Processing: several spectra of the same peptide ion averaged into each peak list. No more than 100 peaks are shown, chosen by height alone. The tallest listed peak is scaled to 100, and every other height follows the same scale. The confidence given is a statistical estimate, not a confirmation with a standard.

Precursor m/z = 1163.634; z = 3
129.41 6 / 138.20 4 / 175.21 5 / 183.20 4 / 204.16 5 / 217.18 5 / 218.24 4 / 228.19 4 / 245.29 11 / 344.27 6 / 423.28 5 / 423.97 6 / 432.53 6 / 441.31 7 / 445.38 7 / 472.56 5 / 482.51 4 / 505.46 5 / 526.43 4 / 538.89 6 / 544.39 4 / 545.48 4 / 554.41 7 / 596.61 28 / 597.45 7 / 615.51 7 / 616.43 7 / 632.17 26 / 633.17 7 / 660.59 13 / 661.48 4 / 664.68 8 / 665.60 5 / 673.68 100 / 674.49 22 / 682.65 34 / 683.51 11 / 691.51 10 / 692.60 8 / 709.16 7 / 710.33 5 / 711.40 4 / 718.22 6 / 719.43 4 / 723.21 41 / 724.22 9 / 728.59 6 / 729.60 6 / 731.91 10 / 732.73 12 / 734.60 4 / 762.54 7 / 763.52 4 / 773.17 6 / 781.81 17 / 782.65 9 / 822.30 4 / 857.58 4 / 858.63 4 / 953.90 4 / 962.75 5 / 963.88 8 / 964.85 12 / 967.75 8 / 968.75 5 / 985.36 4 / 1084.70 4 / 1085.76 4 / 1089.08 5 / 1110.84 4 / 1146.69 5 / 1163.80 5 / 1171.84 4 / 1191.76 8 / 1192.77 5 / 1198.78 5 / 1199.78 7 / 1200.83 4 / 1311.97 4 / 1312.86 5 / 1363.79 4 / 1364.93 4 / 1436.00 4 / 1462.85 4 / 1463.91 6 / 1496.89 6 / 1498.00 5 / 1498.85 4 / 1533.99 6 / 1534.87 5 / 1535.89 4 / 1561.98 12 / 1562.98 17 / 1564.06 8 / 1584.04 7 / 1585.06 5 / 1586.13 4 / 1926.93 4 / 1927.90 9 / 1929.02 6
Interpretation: RGQVLHATVN(+0.98)DATVVPFVSGQLNNLELAVNLAK, weak; alternatively RGQVLHATVNDATVVPFVSGQLN(+0.98)NLELAVNLAK, weak; alternatively RGQVLHATVNDATVVPFVSGQLNN(+0.98)LELAVNLAK, very weak; alternatively RGQVLHATVNDATVVPFVSGQ(+0.98)LNNLELAVNLAK, very weak
Assigned peaks for the leading candidate: 445.38 y4, 544.39 y5, 615.51 y6, 728.59 y7, 857.58 y8, 1084.70 y10, 1198.78 y11, 1496.89 y14, 1584.04 y15, 1926.93 y18, 441.31 b4, 554.41 b5, 691.51 b6, 762.54 b7, 596.61 b11(2+), 632.17 b12(2+), 682.65 b13(2+), 1463.91 b14, 732.73 b14(2+), 1562.98 b15, 781.81 b15(2+), 763.52 b7+i, 1085.76 y10+i, 1498.00 y14+i, 1564.06 b15+i, 1585.06 y15+i

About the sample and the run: Sample origin: Zea mays. How were the ions fragmented? By HCD. Fragment masses are of low resolution, good to about 0.5 m/z.